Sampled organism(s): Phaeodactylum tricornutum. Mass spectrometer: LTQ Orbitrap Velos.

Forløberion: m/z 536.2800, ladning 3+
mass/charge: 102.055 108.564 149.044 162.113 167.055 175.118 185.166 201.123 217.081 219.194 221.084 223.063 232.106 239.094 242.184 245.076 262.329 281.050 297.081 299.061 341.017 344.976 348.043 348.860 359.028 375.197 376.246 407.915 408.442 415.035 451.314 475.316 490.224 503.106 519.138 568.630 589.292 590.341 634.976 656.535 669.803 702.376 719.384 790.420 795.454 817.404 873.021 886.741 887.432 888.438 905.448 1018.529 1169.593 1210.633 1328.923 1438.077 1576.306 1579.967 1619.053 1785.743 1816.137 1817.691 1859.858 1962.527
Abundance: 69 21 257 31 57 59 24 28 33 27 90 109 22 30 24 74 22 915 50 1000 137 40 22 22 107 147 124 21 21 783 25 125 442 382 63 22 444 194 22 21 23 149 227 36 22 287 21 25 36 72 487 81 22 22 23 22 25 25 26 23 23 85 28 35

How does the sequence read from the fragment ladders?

For precursor m/z 536.2800 and charge 3+: neutral mass 1605.818 Da.

y-ion series, C-terminus onward, starting at 19.018 (water plus a proton):
y1 175.118: +156.100 = R
y3 375.197: +200.079 = a gap (could be A + E, in either order)
y4 490.224: +115.027 = D
y5 589.292: +99.068 = V
y6 702.376: +113.084 = L/I
y7 817.404: +115.028 = D
y8 888.438: +71.034 = A
MH+ exceeds the last y ion by 718.39, corresponding to a stretch of undetermined residues

b ions in order from the N-terminus, measured from a proton (1.007):
b1 376.246: +375.239 = A with the terminal +304.21
b2 475.316: +99.070 = V
b3 590.341: +115.025 = D
b4 719.384: +129.043 = E
b5 790.420: +71.036 = A
b6 905.448: +115.028 = D
b7 1018.529: +113.081 = L/I

Putting the steps together: [iTRAQ8plex]-AVDEADLVD{200.079}R. This is not a full sequence. L is written for L/I.

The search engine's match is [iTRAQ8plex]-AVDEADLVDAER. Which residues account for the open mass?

200.079: AE, 200.080 by calculation
The peptide's calculated mass is 1605.815 Da.

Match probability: 99%
Fragment assignments:
mz,ion
175.118,y1
375.197,y3
490.224,y4
589.292,y5
702.376,y6
817.404,y7
888.438,y8
376.246,b1
475.316,b2
590.341,b3
719.384,b4
790.420,b5
905.448,b6
1018.529,b7
887.432,b6-H2O
102.055,immonium E